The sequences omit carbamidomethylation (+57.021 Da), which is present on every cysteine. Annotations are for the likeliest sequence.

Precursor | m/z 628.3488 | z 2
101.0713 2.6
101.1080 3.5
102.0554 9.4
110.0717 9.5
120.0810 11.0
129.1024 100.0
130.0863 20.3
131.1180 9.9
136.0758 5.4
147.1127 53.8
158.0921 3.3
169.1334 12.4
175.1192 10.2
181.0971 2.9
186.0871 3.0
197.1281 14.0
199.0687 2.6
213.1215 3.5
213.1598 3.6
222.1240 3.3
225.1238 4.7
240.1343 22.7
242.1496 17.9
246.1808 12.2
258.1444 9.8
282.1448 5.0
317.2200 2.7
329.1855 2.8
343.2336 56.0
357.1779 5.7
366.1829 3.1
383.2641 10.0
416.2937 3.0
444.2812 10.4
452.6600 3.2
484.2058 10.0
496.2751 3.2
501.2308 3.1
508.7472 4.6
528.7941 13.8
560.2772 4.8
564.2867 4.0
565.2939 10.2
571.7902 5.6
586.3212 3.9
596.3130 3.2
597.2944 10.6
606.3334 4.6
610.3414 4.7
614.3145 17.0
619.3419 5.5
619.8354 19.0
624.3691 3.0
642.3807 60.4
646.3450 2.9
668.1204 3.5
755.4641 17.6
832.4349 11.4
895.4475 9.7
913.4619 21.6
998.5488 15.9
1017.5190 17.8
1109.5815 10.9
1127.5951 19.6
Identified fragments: y1 at 147.1127 | y2 at 246.1808 | y3 at 343.2336 | y4 at 444.2812 | y6 at 642.3807 | y7 at 755.4641 | y9 at 998.5488 | y10 at 1127.5951 | b2 at 258.1444 | b4 at 501.2308 | b5 at 614.3145 | b8 at 913.4619 | b10 at 1109.5815 | y1-H2O at 129.1024 | y1-NH3 at 130.0863 | y6-H2O at 624.3691 | b2-H2O at 240.1343 | b4-NH3 at 484.2058 | b8-H2O at 895.4475 | a1 at 101.1080 | a5 at 586.3212 | prec-H2O++ at 619.3419 | prec-NH3++ at 619.8354 | internal PV-CO at 169.1334 | internal PV at 197.1281 | internal NEL at 357.1779 | internal PTTPV at 496.2751 | Imm-E at 102.0554
Leading candidate: KENELPTTPVK, confident
PTMs: none
Formula: C55H94N14O19
Mass error: +0.9 ppm
Bond coverage: 8 of 10
Protein match: Deformed epidermal autoregulatory factor 1 homolog (DEAF1, O75398)
Protein positions: 305-315
Measured neutral mass: 1254.683 Da

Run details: The analysed material came from Homo sapiens. Nuclear extracts pulled down with allele-specific DNA baits, dimethyl labelled or label-free, digested; nanoLC-MS/MS on Q Exactive. Nuclear proteome by FASP and strong anion exchange fractionation, 4 h gradient. Proteins were cut into peptides with trypsin. The fragmentation method was HCD.